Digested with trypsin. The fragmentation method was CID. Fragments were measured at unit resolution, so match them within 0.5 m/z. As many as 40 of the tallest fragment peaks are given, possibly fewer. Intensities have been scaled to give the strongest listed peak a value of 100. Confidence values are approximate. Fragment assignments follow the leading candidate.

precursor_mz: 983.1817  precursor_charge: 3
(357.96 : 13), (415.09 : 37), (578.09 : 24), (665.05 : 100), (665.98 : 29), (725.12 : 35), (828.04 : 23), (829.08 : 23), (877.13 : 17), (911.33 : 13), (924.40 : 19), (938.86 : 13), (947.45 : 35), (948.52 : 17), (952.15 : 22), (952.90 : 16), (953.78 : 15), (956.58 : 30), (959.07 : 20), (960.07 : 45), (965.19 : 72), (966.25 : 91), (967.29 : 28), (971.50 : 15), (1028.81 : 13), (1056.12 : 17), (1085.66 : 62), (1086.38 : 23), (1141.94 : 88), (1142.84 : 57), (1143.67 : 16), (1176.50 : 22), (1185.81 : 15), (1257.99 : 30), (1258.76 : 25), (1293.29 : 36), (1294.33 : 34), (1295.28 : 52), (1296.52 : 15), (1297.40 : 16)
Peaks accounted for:
357.96 → y3 +PNK
415.09 → y4 +G
578.09 → y5 +Y
665.05 → y6 +S
877.13 → y8 +VL
828.04 → y15 2+
725.12 → b7
1293.29 → b13
971.50 → b19 2+
1085.66 → b21 2+ +EV
1141.94 → b22 2+ +L
1185.81 → b23 2+ +S
1295.28 → b25 2+ +YG
1176.50 → b23-H2O 2+
1257.99 → b24-H2O 2+
665.98 → y6 isotope
1294.33 → b13 isotope
Proposed peptides: {"VPSWVGVPTSVALPFGAFEEVLSYGPNK": "90%"}
Modified residues: none
Chemical formula: C140H207N31O39
Calculated mass: 2946.5167 Da
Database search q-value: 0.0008
Residues whose order the peaks leave open: V1-V7, P8-L13, P14-E19, P26-K28